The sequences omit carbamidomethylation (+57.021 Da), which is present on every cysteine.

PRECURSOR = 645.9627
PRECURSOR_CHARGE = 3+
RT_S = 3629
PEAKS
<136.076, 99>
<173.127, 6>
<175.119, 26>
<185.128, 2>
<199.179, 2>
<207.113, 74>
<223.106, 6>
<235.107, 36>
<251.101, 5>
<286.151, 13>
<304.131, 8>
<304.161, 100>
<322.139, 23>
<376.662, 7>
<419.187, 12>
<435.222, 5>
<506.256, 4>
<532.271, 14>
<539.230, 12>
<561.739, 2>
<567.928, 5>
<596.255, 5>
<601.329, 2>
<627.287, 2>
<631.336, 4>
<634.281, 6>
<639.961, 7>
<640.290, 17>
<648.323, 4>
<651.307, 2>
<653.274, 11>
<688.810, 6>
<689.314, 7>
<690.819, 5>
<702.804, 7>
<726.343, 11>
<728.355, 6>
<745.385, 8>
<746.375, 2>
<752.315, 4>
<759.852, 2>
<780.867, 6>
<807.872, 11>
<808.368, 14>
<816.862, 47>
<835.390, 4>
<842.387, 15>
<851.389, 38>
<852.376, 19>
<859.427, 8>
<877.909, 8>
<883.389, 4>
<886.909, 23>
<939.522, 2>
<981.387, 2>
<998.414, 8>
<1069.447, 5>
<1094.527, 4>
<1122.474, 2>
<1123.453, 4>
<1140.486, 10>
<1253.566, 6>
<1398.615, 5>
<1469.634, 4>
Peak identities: 175.119 is y1+ | 304.161 is y2+ | 419.187 is y3+ | 532.271 is y4+ | 631.336 is y5+ | 745.385 is y6+ | 859.427 is y7+ | 634.281 is y11++ | 690.819 is y12++ | 726.343 is y13++ | 807.872 is y14++ | 851.389 is y15++ | 567.928 is y15+++ | 886.909 is y16++ | 235.107 is b2+ | 322.139 is b3+ | 286.151 is y2-H2O+ | 728.355 is y6-NH3+ | 877.909 is y16-H2O++ | 304.131 is b3-H2O+ | 651.307 is b6-H2O+ | 207.113 is a2+ | 639.961 is precursor-H2O+++ | 640.290 is precursor-NH3+++ | 185.128 is internal AL | 223.106 is internal SY-CO | 251.101 is internal SY | 435.222 is internal SYAL | 136.076 is imm(Y) | 808.368 is y14++ isotope
ID: YASYALIAADNNVLDER + a calcium ion in place of two protons (+37.947 Da) (site open)
Assignment confidence: 0.90
Species: Synechocystis sp.; Observed mass: 1934.866 Da

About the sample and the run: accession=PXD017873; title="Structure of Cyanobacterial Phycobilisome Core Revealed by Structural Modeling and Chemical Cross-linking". Sample: Synechocystis sp. PCC 6803 substr. GT-S. Peptides were generated by digestion with trypsin. Instrument | Q Exactive HF.